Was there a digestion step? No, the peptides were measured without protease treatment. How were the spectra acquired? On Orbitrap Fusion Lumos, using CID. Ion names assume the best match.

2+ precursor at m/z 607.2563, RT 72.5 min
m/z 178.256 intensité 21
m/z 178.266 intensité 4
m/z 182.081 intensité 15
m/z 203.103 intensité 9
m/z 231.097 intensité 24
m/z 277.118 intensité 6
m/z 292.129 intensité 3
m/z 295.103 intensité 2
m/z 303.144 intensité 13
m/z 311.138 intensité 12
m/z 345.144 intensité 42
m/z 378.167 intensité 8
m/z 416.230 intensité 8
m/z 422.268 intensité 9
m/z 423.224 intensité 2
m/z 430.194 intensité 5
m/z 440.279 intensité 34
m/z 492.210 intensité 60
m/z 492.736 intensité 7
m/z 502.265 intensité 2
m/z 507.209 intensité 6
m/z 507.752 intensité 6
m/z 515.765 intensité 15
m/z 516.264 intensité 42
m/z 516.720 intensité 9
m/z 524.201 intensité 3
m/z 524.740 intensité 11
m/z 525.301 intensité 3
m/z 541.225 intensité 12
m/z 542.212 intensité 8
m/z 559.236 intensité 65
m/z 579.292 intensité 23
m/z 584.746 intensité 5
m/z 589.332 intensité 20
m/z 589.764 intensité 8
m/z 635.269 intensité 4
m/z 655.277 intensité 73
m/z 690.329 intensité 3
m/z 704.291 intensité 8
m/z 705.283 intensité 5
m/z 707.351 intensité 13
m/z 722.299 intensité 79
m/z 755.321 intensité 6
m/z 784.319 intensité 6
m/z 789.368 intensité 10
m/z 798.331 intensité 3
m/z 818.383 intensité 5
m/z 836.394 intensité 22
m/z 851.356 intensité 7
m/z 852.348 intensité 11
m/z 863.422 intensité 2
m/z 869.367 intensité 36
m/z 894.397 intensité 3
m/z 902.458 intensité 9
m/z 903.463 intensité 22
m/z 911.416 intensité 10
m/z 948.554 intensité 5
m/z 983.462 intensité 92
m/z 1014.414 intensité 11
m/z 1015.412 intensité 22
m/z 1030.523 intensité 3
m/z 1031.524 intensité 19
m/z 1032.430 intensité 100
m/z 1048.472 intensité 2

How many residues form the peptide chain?
Length: 9 residues.

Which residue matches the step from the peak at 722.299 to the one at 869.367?
Peak-to-peak difference 147.068; matches phenylalanine (F), residue mass 147.068.

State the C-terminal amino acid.
Y = tyrosine.

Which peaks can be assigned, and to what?
182.081: y1, 345.144: y2, 492.210: y3, 655.277: y4, 784.319: y5, 430.194: b4, 559.236: b5, 722.299: b6, 869.367: b7, 1032.430: b8, 541.225: b5-H2O, 542.212: b5-NH3, 704.291: b6-H2O, 851.356: b7-H2O, 852.348: b7-NH3, 1014.414: b8-H2O, 1015.412: b8-NH3, 311.138: int YF

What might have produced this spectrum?
* SLNDEYFYY, confident
Likely interfering peptide: TEFEQYLHF, 2+, precursor 607.28. Ions: 231.097: b2, 303.144: y2, 378.167: b3, 416.230: y3, 507.209: b4, 579.292: y4, 635.269: b5, 707.351: y5, 798.331: b6, 836.394: y6, 911.416: b7, 983.462: y7, 1048.472: b8